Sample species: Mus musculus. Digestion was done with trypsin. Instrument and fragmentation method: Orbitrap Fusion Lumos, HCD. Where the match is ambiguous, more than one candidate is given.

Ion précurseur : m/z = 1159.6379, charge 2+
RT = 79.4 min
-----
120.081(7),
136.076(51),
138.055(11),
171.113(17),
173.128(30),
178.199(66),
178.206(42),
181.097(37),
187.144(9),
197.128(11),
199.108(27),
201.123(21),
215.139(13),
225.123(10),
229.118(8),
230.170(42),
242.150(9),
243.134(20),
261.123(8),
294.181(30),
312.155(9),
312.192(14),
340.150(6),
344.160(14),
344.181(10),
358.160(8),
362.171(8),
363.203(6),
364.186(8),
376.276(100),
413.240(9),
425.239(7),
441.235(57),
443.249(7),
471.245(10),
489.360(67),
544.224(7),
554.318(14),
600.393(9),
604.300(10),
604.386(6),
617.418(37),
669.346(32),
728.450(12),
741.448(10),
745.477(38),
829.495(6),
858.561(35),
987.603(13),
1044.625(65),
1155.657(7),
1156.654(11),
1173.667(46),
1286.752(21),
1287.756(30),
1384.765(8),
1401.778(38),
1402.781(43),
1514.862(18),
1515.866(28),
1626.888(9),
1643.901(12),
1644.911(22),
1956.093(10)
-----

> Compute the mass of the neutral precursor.
The expression (m/z − 1.00728) × 2 evaluates to 2317.261 Da.

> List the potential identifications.
SIYPTLEIDIEGELQQLK[+229.1629], probability 99%

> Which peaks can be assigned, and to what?
136.076 (immonium Y), 171.113 (internal-PT-28), 173.128 (a2), 181.097 (internal-PT-18), 187.144 (internal-TL-28), 197.128 (internal-TL-18), 199.108 (internal-PT), 201.123 (b2), 215.139 (internal-TL), 225.123 (internal-LE-18), 229.118 (internal-ID), 230.170 (cleaved tag), 242.150 (internal-LQ), 243.134 (internal-LE), 261.123 (internal-YP), 294.181 (internal-PTL-18), 312.192 (internal-PTL), 340.150 (internal-EID-18), 344.160 (internal-YPT-18), 344.181 (internal-TLE), 358.160 (internal-EID), 362.171 (internal-YPT), 364.186 (b3), 376.276 (y1), 441.235 (internal-PTLE), 471.245 (internal-LEID), 489.360 (y2), 554.318 (internal-PTLEI), 600.393 (y3-17), 617.418 (y3), 669.346 (internal-PTLEID), 728.450 (y4-17), 745.477 (y4), 858.561 (y5), 987.603 (y6), 1044.625 (y7), 1155.657 (y8-18), 1173.667 (y8), 1286.752 (y9), 1287.756 (y9 isotope), 1384.765 (y10-17), 1401.778 (y10), 1402.781 (y10 isotope), 1514.862 (y11), 1515.866 (y11 isotope), 1626.888 (y12-17), 1643.901 (y12), 1644.911 (y12 isotope)

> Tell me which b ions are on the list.
b2 and b3.

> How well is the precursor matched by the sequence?
Calc. m/z 1159.6383, error -0.3 ppm.

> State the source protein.
Adenylosuccinate synthetase isozyme 2 (Adss2, P46664), residues 204 to 221.

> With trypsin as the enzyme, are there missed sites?
Missed cleavages: none.